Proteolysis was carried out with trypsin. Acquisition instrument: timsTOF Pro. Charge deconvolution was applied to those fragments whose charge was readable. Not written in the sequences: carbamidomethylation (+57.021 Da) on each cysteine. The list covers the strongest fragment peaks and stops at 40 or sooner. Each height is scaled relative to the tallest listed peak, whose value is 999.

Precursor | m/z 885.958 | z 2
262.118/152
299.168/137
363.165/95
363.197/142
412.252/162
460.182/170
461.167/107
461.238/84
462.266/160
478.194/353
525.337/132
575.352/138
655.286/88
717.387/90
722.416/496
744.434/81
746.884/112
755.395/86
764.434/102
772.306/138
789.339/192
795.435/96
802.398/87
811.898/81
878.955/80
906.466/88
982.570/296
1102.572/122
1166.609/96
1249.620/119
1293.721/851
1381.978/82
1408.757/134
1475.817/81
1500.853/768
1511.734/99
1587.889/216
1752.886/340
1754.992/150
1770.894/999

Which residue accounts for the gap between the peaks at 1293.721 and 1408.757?
The gap is 115.036, which matches aspartate (D), residue mass 115.027.

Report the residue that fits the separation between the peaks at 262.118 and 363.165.
The residue matching the gap of 101.047 is threonine (T), residue mass 101.048.

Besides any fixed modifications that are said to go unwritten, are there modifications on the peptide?
No modifications to list.

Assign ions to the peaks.
363.197  y3 +STR
462.266  y4 +V
575.352  y5 +L
722.416  y6 +F
982.570  y8 +FL
1293.721  y11 +PDV
1408.757  y12 +D
755.395  y13 2+ +T
262.118  b2 +FN
363.165  b3 +T
478.194  b4 +D
789.339  b7 +PDV
746.884  y13-NH3 2+
460.182  b4-H2O
461.167  b4-NH3
772.306  b7-NH3
1770.894  p

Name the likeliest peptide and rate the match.
FNTDPDVFLFLVSTR (confidence 99%)

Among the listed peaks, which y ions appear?
y3, y4, y5, y6, y8, y11, y12 and y13.

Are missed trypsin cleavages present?
Missed sites: 0.

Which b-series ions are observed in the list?
b2, b3, b4 and b7.